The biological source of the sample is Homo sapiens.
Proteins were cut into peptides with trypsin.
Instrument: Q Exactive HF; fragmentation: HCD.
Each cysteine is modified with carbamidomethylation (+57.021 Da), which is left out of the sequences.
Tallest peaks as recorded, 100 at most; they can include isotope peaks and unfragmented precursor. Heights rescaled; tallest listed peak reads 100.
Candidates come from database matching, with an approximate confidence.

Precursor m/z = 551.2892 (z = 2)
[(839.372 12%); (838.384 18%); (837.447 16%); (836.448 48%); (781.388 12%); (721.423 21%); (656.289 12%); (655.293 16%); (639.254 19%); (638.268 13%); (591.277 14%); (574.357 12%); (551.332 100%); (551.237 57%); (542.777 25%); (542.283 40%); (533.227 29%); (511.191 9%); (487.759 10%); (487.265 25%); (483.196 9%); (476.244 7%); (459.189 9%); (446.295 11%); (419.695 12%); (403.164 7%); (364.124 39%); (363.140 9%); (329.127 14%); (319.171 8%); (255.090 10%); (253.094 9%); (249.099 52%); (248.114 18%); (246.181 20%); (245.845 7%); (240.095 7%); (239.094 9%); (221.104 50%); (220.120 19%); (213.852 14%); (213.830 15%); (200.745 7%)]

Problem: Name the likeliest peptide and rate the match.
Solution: QHDFQK(lac)VK (90%)

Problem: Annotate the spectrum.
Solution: 246.181 y2; 446.295 y3; 574.357 y4; 721.423 y5; 836.448 y6; 487.265 y7^2; 248.114 b2-H2O; 249.099 b2-NH3; 363.140 b3-H2O; 364.124 b3-NH3; 511.191 b4-NH3; 638.268 b5-H2O; 639.254 b5-NH3; 838.384 b6-H2O; 839.372 b6-NH3; 419.695 b6-H2O^2; 542.283 precursor-H2O^2; 542.777 precursor-NH3^2; 253.094 internal HD; 591.277 internal DFQK(lac); 837.447 y6 iso1

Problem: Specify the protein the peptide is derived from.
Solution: Testis-expressed protein 10 (TEX10, Q9NXF1), residues 8 to 15.

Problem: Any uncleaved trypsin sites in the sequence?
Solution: No.

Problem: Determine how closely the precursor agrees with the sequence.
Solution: Calculation gives m/z 551.2880, hence an error of +2.2 ppm.